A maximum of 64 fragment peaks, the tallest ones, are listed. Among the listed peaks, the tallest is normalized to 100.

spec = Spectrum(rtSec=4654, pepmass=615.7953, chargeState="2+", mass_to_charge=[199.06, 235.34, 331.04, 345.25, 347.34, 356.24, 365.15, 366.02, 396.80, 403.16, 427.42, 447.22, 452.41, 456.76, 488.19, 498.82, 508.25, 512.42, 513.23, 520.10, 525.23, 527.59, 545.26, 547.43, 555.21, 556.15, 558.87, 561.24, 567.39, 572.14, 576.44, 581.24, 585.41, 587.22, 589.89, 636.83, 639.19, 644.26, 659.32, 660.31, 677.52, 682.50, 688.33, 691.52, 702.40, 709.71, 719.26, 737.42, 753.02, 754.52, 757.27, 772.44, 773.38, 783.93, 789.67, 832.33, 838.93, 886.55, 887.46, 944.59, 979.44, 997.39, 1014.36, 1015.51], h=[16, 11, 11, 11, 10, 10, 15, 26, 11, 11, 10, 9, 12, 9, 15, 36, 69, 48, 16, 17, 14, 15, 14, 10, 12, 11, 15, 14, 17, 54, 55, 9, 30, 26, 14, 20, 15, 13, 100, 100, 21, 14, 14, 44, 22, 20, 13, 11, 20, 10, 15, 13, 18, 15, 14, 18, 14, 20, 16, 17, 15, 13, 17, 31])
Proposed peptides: {"DTQNIFFMSK": 0.99}
Theoretical neutral mass: 1229.5751 Da
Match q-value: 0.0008
From protein: Alpha-1-antichymotrypsin (SERPINA3, P01011)
Neutral mass: 1229.576 Da
Specificity: one end was not made by the enzyme
Matched peaks: 365.15 y3, 512.42 y4, 659.32 y5, 772.44 y6, 886.55 y7, 1014.36 y8, 508.25 y8^2+, 345.25 b3, 572.14 b5, 719.26 b6, 997.39 b8, 199.06 b2-18, 555.21 b5-17, 702.40 b6-17, 979.44 b8-18, 513.23 y4 isotope

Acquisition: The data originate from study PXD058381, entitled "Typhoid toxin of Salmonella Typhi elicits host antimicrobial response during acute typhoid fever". Origin (species): Homo sapiens. Proteolytic enzyme: trypsin. Peptides were fragmented with CID and the spectra were recorded on LTQ Orbitrap Elite. Expect fragment mass errors of up to 0.5 m/z.